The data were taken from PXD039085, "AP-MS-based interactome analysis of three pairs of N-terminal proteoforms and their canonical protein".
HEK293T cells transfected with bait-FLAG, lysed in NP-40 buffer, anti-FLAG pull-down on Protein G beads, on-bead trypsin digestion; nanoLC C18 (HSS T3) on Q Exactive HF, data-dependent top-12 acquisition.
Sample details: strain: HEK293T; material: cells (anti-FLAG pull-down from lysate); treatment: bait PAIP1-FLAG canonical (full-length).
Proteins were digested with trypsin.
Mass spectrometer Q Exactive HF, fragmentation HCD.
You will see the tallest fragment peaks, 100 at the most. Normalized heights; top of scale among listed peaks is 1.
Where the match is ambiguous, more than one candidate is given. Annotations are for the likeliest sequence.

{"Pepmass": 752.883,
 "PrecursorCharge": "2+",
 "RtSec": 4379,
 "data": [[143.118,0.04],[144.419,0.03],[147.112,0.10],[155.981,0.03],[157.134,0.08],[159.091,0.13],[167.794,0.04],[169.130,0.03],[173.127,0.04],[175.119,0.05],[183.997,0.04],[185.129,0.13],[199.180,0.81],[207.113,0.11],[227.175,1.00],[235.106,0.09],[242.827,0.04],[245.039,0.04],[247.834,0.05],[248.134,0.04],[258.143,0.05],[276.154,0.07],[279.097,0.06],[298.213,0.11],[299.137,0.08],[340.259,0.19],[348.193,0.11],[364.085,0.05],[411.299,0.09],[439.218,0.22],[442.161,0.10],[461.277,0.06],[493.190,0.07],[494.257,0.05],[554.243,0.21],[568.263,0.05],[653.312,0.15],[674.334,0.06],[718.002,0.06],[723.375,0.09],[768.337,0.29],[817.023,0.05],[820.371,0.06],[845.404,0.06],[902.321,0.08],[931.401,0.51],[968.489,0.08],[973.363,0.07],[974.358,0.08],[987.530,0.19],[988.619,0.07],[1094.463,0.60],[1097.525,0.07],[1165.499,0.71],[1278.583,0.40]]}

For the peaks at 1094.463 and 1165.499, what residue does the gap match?
Delta = 71.036; match: alanine (A) (residue mass 71.037).

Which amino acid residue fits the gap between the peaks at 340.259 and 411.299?
The match is alanine (A): gap 71.040, residue mass 71.037.

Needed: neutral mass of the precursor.
1503.751 Da, which is the difference m/z − 1.00728 multiplied by 2.

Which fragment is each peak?
147.112 = y1 | 276.154 = y2 | 439.218 = y3 | 554.243 = y4 | 653.312 = y5 | 768.337 = y6 | 931.401 = y7 | 1094.463 = y8 | 1165.499 = y9 | 1278.583 = y10 | 227.175 = b2 | 340.259 = b3 | 411.299 = b4 | 258.143 = y2-H2O | 199.180 = a2 | 157.134 = IA-CO internal | 185.129 = IA internal | 207.113 = AY-CO internal | 235.106 = AY internal | 279.097 = YD internal | 298.213 = LIA internal | 348.193 = IAY internal | 442.161 = YYD internal | 461.277 = LIAY internal | 493.190 = YDVD internal

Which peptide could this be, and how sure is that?
LLIAYYDVDYEK
Probability: 99%
Could also be: nothing close

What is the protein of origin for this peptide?
Protein disulfide-isomerase A3 (PDIA3, P30101), residues 260 to 271.

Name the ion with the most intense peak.
m/z 227.175 represents b2, namely the first 2 residues (LL), charge 1+.